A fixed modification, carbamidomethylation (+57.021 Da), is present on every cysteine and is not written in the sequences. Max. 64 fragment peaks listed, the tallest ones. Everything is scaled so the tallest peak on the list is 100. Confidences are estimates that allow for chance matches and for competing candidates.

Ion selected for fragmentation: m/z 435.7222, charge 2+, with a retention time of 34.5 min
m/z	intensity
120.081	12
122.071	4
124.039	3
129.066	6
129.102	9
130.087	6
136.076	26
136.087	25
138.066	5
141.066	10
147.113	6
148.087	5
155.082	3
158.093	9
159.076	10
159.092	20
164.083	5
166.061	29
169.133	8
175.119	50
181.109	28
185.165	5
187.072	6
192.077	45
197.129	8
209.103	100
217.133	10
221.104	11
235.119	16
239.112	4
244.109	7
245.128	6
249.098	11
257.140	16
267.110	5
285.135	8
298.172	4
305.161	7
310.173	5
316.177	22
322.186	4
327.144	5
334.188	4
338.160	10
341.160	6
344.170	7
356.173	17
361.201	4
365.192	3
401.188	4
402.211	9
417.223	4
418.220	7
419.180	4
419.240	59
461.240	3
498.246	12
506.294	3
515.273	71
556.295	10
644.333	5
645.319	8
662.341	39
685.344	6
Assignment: AHFPGWR - 99%
Modifications: none
Molecular formula: C42H55N13O8
Calculated monoisotopic mass: 869.4297 Da
Mass error: +0.2 ppm
Intensity explained: 51%
Cleavages seen: 5 of 6
Measured neutral mass: 869.430 Da
Residues whose order the peaks leave open: A1-H2
Annotation: immonium F (120.081), int. PG (155.082), y_1-NH3 (158.093), immonium W (159.092), y_1 (175.119), a_2 (181.109), b_2 (209.103), int. FP-CO (217.133), int. GW (244.109), int. FP (245.128), int. HF-CO (257.140), int. HF (285.135), b_3-H2O (338.160), int. PGW (341.160), y_2-NH3 (344.170), b_3 (356.173), y_2 (361.201), y_3 (418.220), y_4-NH3 (498.246), y_4 (515.273), y_5-NH3 (645.319), y_5 (662.341)

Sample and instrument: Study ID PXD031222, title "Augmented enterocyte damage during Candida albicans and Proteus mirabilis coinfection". Species in the dataset: Candida albicans and Proteus mirabilis HI4320. Peptides were generated by digestion with trypsin. For these measurements the instrument was Q Exactive HF.